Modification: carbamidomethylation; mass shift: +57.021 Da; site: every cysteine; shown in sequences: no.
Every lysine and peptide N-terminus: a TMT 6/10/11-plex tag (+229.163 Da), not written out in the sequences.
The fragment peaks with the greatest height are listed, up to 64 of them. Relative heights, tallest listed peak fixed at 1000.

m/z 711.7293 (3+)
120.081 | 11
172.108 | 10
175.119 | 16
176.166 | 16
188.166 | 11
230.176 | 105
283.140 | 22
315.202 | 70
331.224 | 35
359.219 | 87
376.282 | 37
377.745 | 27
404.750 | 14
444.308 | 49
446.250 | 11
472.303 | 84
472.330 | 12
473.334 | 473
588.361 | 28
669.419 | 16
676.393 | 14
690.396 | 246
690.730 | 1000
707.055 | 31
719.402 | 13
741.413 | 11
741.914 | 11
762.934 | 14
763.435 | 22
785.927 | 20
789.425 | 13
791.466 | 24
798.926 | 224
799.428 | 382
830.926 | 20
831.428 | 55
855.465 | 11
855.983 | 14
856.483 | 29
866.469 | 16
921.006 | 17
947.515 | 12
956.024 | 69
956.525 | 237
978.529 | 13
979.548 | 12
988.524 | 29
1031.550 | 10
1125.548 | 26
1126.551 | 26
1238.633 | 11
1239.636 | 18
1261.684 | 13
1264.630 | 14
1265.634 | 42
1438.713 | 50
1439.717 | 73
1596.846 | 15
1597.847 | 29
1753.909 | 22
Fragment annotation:
y(1) +K	376.282
y(2) +P	473.334
y(3) +D	588.361
y(4) +M	719.402
y(5) +F	866.469
y(6) +L	979.548
y(9) +PGQ	1261.684
y(12)²⁺ +PM(ox)R	831.428
b(1) +E	359.219
b(2) +I	472.303
b(12)²⁺	830.926
b(5)-NH3	855.465
b(12)-CH4SO	1596.846
a(1)	331.224
a(2)	444.308
precursor-CH4SO³⁺	690.396
internal-PGQ	283.140
imm F	120.081
Putative peptide: EIPM(ox)RPGQLFMDPK (firm)
Modified residues: oxidation on M4; Molecular formula: C90[13C]8H159N21[15N]2O25S2; Calculated monoisotopic mass: 2132.1528 Da; Mass error: +6.2 ppm; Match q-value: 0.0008; Observed mass: 2132.166 Da

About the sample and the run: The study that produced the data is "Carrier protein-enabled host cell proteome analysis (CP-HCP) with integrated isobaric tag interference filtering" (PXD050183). The origin of the sample is Escherichia coli. Cleaved with trypsin. How were the spectra acquired? On Orbitrap Fusion, using HCD.